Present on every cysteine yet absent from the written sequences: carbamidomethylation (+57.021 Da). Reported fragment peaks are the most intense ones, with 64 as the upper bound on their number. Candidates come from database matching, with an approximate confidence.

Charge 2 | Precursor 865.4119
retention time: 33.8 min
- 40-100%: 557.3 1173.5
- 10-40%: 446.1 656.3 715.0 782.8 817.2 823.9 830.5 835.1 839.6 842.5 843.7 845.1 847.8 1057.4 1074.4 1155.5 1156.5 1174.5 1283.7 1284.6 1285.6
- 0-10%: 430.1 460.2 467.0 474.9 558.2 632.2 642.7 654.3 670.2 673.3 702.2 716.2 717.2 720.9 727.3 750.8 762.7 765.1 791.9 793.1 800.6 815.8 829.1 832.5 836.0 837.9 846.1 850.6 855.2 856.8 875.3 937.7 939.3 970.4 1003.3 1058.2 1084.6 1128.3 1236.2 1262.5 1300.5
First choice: VMGAAGDASDGAAVPANAGK [99%]
Modified residues: none
Molecular formula: C70H116N22O27S
Share of listed intensity explained: 40%
Cleavages seen: 8 of 19
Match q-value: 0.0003
Neutral mass: 1728.809 Da
Order taken from the database: V1-A5, G6-A8, G11-A12, A16-K20
Labelled peaks: y6 at 557.3; b14 at 1173.5; b14-H2O at 1155.5; b14+i at 1174.5; y12 at 1057.4; y7 at 656.3; b13 at 1074.4; b14-H2O+i at 1156.5; b12 at 1003.3; b10 at 875.3; b8 at 673.3; b5 at 430.1; y8 at 727.3; y15 at 1300.5; y6+i at 558.2; y5 at 460.2; y11 at 970.4

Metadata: The proteins had been digested by trypsin. Precursor fragmentation: CID. Fragment tolerance: 0.5 m/z.